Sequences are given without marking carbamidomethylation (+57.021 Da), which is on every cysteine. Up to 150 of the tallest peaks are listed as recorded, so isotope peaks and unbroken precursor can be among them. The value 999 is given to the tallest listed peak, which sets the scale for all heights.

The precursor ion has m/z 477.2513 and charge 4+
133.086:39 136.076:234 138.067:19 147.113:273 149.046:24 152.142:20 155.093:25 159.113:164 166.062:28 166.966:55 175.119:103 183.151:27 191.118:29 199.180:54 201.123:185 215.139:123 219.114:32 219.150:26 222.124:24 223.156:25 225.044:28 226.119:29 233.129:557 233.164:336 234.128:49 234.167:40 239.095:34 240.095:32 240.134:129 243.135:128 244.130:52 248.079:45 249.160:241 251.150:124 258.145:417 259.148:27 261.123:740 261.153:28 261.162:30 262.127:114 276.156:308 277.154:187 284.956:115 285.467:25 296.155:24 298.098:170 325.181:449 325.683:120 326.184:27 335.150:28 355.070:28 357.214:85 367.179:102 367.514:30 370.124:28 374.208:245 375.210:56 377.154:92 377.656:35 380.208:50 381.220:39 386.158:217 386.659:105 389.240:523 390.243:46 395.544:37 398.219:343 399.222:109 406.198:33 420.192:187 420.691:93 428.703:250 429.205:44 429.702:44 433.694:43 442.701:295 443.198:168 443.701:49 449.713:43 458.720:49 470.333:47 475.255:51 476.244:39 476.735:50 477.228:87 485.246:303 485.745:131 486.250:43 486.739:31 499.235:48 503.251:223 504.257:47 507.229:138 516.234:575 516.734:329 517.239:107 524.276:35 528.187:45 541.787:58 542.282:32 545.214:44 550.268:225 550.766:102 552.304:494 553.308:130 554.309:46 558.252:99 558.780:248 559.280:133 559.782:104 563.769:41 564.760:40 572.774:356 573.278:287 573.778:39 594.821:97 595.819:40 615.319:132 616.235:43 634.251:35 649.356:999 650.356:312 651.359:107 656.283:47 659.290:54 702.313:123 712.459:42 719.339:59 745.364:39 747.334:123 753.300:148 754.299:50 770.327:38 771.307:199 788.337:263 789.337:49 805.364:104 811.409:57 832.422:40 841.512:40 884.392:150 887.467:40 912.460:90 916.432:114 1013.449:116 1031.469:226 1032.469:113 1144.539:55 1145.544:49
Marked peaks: 147.113 y1, 276.156 y2, 389.240 y3, 552.304 y4, 649.356 y5, 325.181 y5++, 261.162 b2, 398.219 b3, 558.252 b4, 659.290 b5, 788.337 b6, 916.432 b7, 458.720 b7++, 1031.469 b8, 516.234 b8++, 1144.539 b9, 572.774 b9++, 258.145 y2-H2O, 380.208 b3-H2O, 770.327 b6-H2O, 449.713 b7-H2O++, 1013.449 b8-H2O, 507.229 b8-H2O++, 563.769 b9-H2O++, 233.164 a2, 215.139 LE-CO internal, 223.156 LH-CO internal, 233.129 PY-CO internal, 243.135 LE internal, 244.130 KD internal, 249.160 YL-CO internal, 251.150 LH internal, 261.123 PY internal, 277.154 YL internal, 298.098 HC internal, 357.214 KDL internal, 374.208 IPY internal, 406.198 YLE internal, 503.251 PYLE internal, 528.187 HCTE internal, 136.076 Y immonium, 234.167 a2 isotope, 259.148 y2-H2O isotope, 262.127 PY internal isotope, 325.683 y5++ isotope, 326.184 y5++ 2nd isotope, 375.210 IPY internal isotope, 390.243 y3 isotope, 399.222 b3 isotope, 504.257 PYLE internal isotope, 516.734 b8++ isotope, 517.239 b8++ 2nd isotope, 553.308 y4 isotope, 554.309 y4 2nd isotope, 573.278 b9++ isotope, 573.778 b9++ 2nd isotope, 650.356 y5 isotope, 651.359 y5 2nd isotope, 789.337 b6 isotope, 1032.469 b8 isotope, 1145.544 b9 isotope
Peptide candidates: {"FLHCTEKDLIPYLEK": 0.99}
Chemical formula: C88H136N20O25S; Mass error: +2.9 ppm; Matched intensity: 63%; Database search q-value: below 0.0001; Organism: Homo sapiens; Precursor neutral mass: 1904.976 Da

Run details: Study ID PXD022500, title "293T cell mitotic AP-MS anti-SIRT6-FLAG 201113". Sample species: Homo sapiens. Recorded for this sample: strain: HEK293T; material: cells; treatment: paclitaxel (mitotic arrest); time: mitosis; medium: DMEM with 10% fetal bovine serum; extract: anti-FLAG immunoprecipitation, in-gel digest. Cleaved with trypsin. Mass spectrometer Q Exactive HF, fragmentation HCD.